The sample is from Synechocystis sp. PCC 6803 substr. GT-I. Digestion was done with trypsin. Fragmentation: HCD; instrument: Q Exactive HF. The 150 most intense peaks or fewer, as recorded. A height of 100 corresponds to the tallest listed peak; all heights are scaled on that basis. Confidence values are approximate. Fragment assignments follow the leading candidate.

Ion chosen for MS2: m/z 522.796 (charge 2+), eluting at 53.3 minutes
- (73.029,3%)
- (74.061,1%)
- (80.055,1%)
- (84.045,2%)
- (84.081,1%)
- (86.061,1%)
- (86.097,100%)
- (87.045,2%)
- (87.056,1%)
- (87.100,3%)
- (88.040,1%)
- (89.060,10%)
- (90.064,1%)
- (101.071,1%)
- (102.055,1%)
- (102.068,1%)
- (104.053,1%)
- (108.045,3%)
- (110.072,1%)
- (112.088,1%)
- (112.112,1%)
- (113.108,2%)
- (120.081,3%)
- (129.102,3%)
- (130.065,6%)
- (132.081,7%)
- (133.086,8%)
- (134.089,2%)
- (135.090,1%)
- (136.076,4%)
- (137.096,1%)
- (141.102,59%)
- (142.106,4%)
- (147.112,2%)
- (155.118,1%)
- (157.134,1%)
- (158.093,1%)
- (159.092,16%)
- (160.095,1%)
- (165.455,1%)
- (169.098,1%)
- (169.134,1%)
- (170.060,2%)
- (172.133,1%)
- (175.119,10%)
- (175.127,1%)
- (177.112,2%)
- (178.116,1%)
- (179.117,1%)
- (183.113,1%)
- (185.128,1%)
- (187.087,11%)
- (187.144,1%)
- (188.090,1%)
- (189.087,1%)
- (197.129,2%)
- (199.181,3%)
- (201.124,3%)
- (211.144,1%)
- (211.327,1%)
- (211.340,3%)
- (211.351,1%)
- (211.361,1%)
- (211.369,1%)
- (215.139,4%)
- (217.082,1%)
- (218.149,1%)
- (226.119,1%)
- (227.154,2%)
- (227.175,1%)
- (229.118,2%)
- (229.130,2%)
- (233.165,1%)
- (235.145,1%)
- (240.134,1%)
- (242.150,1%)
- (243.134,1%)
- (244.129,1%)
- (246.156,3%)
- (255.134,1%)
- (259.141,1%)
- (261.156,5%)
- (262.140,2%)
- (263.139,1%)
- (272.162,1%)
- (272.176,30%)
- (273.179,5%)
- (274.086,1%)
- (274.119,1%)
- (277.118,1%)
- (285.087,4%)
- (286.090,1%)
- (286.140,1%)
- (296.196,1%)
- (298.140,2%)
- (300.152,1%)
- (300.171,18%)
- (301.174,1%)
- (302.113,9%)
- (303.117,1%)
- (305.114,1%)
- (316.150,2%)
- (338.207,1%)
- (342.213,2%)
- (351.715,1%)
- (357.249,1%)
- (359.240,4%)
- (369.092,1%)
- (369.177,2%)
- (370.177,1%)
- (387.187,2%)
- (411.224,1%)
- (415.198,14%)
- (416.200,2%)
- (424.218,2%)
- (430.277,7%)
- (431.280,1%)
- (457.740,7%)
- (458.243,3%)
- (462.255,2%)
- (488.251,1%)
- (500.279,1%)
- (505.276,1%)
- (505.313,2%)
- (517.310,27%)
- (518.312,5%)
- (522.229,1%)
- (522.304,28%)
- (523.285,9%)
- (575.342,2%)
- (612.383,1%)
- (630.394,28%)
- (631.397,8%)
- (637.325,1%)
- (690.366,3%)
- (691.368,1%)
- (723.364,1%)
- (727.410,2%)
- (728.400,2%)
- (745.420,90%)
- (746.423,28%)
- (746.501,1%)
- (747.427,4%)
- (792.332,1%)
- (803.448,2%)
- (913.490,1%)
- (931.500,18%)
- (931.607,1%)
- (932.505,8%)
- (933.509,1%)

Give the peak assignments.
y1: 175.119
y2: 246.156
y3: 359.240
y4: 430.277
y5: 517.310
y6: 630.394
y7: 745.420
y8: 931.500
b2: 300.171
b3: 415.198
y1-NH3: 158.093
y2-NH3: 229.130
y3-NH3: 342.213
y5-NH3: 500.279
y6-H2O: 612.383
y7-H2O: 727.410
y7-NH3: 728.400
y8-H2O: 913.490
y8-NH3++: 457.740
a2: 272.176
internal AL-CO: 157.134
internal LS-H2O: 183.113
internal AL: 185.128
internal LS: 201.124
internal DL: 229.118
internal LSA: 272.162
internal WD-CO: 274.119
internal DLS-H2O: 298.140
internal WD: 302.113
internal DLS: 316.150
internal DLSA: 387.187
L/I immonium: 86.097
D immonium: 88.040
R-NH3 immonium: 112.088
W immonium: 159.092
L/I immonium M+1: 87.100
W immonium M+1: 160.095
a2 M+1: 273.179
b2 M+1: 301.174
internal WD M+1: 303.117
b3 M+1: 416.200
y4 M+1: 431.280
y8-NH3++ M+1: 458.243
y5 M+1: 518.312
y6 M+1: 631.397
y7 M+1: 746.423
y7 M+2: 747.427
y8 M+1: 932.505
y8 M+2: 933.509

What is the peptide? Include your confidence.
IWDLSALAR
Assignment confidence: almost certain